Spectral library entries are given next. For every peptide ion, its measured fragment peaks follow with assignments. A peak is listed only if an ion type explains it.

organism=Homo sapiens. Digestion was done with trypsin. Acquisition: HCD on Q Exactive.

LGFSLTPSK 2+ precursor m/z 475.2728
mz:120.081 | relInt:100 | ann:F immonium
mz:129.103 | relInt:7 | ann:y1-H2O
mz:143.118 | relInt:16 | ann:a2
mz:147.113 | relInt:7 | ann:y1
mz:171.114 | relInt:22 | ann:b2
mz:173.129 | relInt:13 | ann:internal SL-CO
mz:185.092 | relInt:7 | ann:internal PS
mz:201.123 | relInt:5 | ann:internal SL
mz:207.114 | relInt:5 | ann:internal FS-CO
mz:234.146 | relInt:9 | ann:y2
mz:235.108 | relInt:7 | ann:internal FS
mz:313.189 | relInt:5 | ann:y3-H2O
mz:331.198 | relInt:82 | ann:y3
mz:432.245 | relInt:17 | ann:y4
mz:545.327 | relInt:12 | ann:y5
mz:614.348 | relInt:6 | ann:y6-H2O
mz:632.362 | relInt:34 | ann:y6
mz:779.427 | relInt:15 | ann:y7
mz:818.434 | relInt:9 | ann:y8-H2O
mz:836.450 | relInt:43 | ann:y8
Estimated confidence: 99%